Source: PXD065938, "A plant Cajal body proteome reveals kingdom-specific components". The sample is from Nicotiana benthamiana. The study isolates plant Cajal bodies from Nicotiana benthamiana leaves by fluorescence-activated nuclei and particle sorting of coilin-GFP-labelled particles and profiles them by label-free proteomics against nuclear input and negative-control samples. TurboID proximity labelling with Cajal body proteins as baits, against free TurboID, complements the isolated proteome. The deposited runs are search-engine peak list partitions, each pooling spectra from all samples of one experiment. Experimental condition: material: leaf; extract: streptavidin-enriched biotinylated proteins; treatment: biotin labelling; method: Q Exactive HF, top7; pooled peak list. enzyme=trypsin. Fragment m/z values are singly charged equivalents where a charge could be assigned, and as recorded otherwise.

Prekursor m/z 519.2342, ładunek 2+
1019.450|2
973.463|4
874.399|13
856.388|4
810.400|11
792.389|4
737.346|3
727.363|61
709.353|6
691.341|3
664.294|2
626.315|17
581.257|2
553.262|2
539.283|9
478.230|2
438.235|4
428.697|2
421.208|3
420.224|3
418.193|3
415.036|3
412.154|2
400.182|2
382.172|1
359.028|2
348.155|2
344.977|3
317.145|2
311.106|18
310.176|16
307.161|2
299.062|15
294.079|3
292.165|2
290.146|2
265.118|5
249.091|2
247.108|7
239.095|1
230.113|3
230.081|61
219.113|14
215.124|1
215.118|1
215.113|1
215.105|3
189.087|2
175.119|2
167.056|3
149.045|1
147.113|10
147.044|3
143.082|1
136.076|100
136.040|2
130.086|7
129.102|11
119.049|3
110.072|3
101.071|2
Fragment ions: 147.113 (y1 +K) | 310.176 (y2 +Y) | 438.235 (y3 +Q) | 539.283 (y4 +T) | 626.315 (y5 +S) | 727.363 (y6 +T) | 874.399 (y7 +M(ox)) | 311.106 (b2 +YM(ox)) | 412.154 (b3 +T) | 129.102 (y1-H2O) | 130.086 (y1-NH3) | 292.165 (y2-H2O) | 420.224 (y3-H2O) | 421.208 (y3-NH3) | 709.353 (y6-H2O) | 810.400 (y7-CH4SO) | 856.388 (y7-H2O) | 428.697 (y7-H2O(2+)) | 247.108 (b2-CH4SO) | 348.155 (b3-CH4SO) | 664.294 (b6-CH4SO) | 189.087 (internal TS) | 230.113 (internal TQ) | 249.091 (internal M(ox)T) | 317.145 (internal STQ) | 418.193 (internal TSTQ) | 101.071 (imm. Q) | 136.076 (imm. Y)
Best match: YM(ox)TSTQYK, very strong
Formula: C45H68N10O16S
Calculated mass: 1036.4535 Da
Intensity explained: 67%
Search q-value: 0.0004
Observed mass: 1036.454 Da